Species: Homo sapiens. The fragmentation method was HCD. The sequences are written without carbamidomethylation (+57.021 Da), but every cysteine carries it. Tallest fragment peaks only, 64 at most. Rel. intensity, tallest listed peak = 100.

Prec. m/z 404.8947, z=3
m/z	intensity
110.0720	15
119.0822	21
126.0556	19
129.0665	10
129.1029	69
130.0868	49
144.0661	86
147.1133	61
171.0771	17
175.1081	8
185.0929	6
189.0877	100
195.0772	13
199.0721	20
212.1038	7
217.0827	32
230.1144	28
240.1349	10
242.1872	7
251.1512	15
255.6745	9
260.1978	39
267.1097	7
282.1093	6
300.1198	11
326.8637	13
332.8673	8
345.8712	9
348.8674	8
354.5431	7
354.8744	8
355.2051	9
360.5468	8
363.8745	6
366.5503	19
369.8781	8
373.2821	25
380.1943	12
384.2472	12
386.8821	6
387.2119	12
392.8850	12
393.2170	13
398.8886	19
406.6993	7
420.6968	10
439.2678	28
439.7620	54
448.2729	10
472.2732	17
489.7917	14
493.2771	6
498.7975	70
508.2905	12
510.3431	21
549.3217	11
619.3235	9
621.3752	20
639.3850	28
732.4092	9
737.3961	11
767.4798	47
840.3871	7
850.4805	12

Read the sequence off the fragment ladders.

The precursor m/z of 404.8947 at charge 3+ translates to a neutral mass of 1211.662 Da.

The y ions, taken from the C-terminus, build up from water plus a proton (19.018):
y1 147.1133: +128.0955 = K
y2 260.1978: +113.0845 = L/I
y3 373.2821: +113.0843 = L/I
y4 510.3431: +137.0610 = H
y5 639.3850: +129.0419 = E
y6 767.4798: +128.0948 = K
Beyond the last y ion, up to the whole peptide (MH+): 445.19 = residues not identified by this step

We read the b series from the N-terminus, starting from a proton (1.007):
b2 217.0827: +216.0754 = maybe D + T, or E + S; order not shown
b? 840.3871: +623.3044 = residues not identified by this step
What is left from the last b ion to MH+ less water: 354.27 = residues not identified by this step

Between the cleavages of b 217.0827 and y 767.4798, by the precursor mass: 229.11 = maybe Q + T; order not shown

Partial sequence: <gap 216.0754><gap 229.11>KEHLLK. Mass does not tell L from I, so L stands for either.

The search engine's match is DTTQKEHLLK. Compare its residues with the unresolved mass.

216.0754 Da is DT, whose residues add up to 216.075.
229.11 Da is TQ, whose residues add up to 229.106.
Calculated mass 1211.651 Da; observed 1211.662 Da.

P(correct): 90%
Interpreted peaks: a2 = 189.0877, y8++ = 498.7975, y1-H2O = 129.1029, y1 = 147.1133, y7-NH3++ = 439.7620, y1-NH3 = 130.0868, y6 = 767.4798, y2 = 260.1978, b2 = 217.0827, y5 = 639.3850, y7-H2O++ = 439.2678, int TQ = 230.1144, y3 = 373.2821, y4 = 510.3431, y5-H2O = 621.3752, b2-H2O = 199.0721, y9+++ = 366.5503, parent-H2O+++ = 398.8886, int HL = 251.1512, immonium H = 110.0720, y8-H2O++ = 489.7917, y6++ = 384.2472, int KEHL = 508.2905, int EHL = 380.1943, y9++ = 549.3217, b3-H2O = 300.1198, y7++ = 448.2729, b7++ = 420.6968, y4++ = 255.6745, y8+++ = 332.8673, y2-H2O = 242.1872, int EH = 267.1097, int TQ-H2O = 212.1038, b7 = 840.3871, int EHLL = 493.2771